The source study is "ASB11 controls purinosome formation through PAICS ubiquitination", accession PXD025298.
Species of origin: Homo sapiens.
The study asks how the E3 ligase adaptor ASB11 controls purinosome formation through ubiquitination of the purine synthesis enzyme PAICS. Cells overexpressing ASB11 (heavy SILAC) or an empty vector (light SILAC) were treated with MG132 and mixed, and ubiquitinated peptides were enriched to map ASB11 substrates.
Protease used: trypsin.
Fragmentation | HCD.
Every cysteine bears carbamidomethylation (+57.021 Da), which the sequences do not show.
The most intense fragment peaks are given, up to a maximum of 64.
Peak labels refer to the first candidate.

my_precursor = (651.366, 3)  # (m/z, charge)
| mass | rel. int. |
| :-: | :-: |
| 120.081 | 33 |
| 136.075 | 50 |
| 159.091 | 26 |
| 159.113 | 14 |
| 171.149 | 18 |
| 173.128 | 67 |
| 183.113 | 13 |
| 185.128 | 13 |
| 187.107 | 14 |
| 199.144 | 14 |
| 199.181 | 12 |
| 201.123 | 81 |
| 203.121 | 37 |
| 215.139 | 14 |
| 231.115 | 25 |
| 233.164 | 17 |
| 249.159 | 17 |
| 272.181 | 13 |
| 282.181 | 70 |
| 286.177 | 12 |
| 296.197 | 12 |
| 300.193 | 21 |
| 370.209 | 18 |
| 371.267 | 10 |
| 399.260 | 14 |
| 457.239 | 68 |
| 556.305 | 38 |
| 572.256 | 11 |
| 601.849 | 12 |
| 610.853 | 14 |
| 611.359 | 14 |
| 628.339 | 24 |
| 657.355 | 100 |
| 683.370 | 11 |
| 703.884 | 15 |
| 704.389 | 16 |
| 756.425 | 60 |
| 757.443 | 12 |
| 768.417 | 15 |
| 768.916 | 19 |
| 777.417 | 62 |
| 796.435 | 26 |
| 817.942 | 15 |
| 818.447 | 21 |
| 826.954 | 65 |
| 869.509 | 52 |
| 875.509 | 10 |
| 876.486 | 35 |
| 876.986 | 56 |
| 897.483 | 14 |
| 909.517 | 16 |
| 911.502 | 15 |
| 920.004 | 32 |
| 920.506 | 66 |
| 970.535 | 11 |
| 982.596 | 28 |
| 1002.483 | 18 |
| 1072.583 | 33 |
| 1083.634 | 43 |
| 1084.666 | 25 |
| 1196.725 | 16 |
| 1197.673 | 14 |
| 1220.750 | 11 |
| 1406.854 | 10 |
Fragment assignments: 185.128 [y1], 370.209 [y3], 457.239 [y4], 556.305 [y5], 657.355 [y6], 756.425 [y7], 869.509 [y8], 982.596 [y9], 1083.634 [y10], 610.853 [y11++], 703.884 [y13++], 777.417 [y14++], 826.954 [y15++], 876.486 [y16++], 920.004 [y17++], 201.123 [b2], 300.193 [b3], 399.260 [b4], 601.849 [y11-H2O++], 768.417 [y14-H2O++], 768.916 [y14-NH3++], 817.942 [y15-H2O++], 818.447 [y15-NH3++], 911.502 [y17-NH3++], 183.113 [b2-H2O], 282.181 [b3-H2O], 173.128 [a2], 371.267 [a4], 159.113 [int. SV-CO], 171.149 [int. VV-CO], 187.107 [int. SV], 199.144 [int. VV], 215.139 [int. TL], 286.177 [int. SVV], 120.081 [immonium F], 611.359 [y11++ M+1], 704.389 [y13++ M+1], 876.986 [y16++ M+1], 920.506 [y17++ M+1]
Peptide call: LSVVFGEHTLLVTVSGQR(+10)
Probability: 99%
Molecular formula: C81[13C]6H144N20[15N]4O26
Monoisotopic mass: 1951.0766 Da
Bond coverage: 15 of 17
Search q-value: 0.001
Precursor neutral mass: 1951.076 Da
Residues whose order the peaks leave open: G6-E7, G16-Q17